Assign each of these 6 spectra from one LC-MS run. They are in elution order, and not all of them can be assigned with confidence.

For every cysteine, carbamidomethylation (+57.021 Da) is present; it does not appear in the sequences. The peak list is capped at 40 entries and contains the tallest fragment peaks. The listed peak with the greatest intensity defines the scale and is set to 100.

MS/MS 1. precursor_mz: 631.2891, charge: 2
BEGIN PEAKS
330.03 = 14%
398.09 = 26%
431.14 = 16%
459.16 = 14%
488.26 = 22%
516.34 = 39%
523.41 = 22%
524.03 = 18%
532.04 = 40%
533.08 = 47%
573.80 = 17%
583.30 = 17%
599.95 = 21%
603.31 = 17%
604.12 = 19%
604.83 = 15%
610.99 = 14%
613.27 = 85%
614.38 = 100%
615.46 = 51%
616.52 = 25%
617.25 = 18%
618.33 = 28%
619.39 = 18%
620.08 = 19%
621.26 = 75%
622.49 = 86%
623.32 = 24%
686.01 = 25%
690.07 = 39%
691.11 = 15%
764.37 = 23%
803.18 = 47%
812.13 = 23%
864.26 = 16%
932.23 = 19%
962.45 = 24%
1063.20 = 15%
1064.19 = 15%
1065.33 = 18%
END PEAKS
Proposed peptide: DDVELSDFHGK
Confidence: 98%
Modified residues: none
Intensity explained: 29%
Bonds covered: 7 of 10
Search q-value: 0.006
Neutral mass: 1260.564 Da
Assignments: [(330.03, "b3"), (431.14, "a4"), (459.16, "b4"), (488.26, "y4"), (516.34, "y9^2+"), (573.80, "y10^2+"), (603.31, "y5"), (622.49, "p-18^2+"), (690.07, "y6"), (691.11, "y6 isotope"), (803.18, "y7"), (932.23, "y8")]

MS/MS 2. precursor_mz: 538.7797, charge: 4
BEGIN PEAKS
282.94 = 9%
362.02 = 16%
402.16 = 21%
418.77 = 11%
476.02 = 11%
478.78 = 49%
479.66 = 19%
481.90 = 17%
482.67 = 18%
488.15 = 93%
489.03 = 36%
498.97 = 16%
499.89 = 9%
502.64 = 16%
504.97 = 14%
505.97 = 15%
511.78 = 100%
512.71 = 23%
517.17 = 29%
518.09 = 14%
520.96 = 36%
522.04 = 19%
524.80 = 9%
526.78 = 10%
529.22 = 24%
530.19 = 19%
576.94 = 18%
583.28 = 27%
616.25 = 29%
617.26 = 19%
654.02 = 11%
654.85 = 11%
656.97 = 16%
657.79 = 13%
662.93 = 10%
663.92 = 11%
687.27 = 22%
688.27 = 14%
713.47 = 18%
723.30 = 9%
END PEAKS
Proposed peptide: unassigned
Neutral mass: 2151.090 Da

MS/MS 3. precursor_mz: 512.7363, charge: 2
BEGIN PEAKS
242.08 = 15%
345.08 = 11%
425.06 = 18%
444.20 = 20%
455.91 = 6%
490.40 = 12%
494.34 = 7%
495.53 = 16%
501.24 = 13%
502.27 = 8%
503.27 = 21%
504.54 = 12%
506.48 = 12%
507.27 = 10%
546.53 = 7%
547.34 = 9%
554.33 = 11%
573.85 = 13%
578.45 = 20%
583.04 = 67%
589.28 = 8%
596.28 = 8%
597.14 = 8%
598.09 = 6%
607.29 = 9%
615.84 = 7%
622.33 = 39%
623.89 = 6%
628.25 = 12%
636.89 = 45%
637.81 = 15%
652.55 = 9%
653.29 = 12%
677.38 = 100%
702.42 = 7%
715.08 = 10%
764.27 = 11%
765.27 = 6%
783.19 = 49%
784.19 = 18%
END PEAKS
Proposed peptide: no peptide assigned
Neutral mass: 1023.458 Da

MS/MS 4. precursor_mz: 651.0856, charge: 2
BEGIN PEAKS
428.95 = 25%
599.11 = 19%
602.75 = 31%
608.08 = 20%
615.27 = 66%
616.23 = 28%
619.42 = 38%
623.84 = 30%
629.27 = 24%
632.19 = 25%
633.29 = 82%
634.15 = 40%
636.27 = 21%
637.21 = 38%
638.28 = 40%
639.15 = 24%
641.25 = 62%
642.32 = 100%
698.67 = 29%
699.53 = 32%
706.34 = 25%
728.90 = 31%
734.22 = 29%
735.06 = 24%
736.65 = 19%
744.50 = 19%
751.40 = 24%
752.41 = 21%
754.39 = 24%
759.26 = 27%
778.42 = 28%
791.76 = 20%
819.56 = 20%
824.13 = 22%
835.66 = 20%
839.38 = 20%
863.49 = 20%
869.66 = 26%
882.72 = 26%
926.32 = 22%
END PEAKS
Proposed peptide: no peptide assigned
Neutral mass: 1300.157 Da

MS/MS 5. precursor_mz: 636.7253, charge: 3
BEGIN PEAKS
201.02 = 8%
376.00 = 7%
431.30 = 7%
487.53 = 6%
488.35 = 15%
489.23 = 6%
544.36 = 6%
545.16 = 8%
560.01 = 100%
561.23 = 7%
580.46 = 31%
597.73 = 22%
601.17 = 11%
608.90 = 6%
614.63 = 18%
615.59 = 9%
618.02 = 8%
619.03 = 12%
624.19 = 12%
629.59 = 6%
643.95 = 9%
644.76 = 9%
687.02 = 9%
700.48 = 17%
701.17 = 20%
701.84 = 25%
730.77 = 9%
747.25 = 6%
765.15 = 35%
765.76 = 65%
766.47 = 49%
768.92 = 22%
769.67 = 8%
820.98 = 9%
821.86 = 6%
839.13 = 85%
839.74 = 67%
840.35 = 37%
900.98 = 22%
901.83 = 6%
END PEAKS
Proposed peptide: no confident match
Neutral mass: 1907.154 Da

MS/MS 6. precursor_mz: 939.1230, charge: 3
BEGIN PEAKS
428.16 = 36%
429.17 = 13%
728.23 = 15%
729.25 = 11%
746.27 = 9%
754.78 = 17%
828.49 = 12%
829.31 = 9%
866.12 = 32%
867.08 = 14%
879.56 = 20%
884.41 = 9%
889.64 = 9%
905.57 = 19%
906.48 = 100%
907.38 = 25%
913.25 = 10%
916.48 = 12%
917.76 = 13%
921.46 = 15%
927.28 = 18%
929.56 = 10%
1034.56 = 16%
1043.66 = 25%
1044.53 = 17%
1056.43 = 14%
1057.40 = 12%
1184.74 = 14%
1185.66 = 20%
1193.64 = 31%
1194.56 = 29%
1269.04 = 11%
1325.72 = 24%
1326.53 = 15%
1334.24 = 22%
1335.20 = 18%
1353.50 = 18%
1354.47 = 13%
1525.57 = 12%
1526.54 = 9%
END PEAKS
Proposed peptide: YPNGGLVHTHCAASRHTAPSSPSPGTR
Confidence: 30%
Neutral mass: 2814.347 Da
Assignments: [(754.78, "y15^2+"), (828.49, "b24^3+"), (921.46, "b9-18 or b17-18^2+"), (1184.74, "b23-18^2+"), (1193.64, "b23^2+")]

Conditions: Protein digestion was performed with trypsin. Tandem mass spectra were obtained by CID. Expect fragment mass errors of up to 0.5 m/z.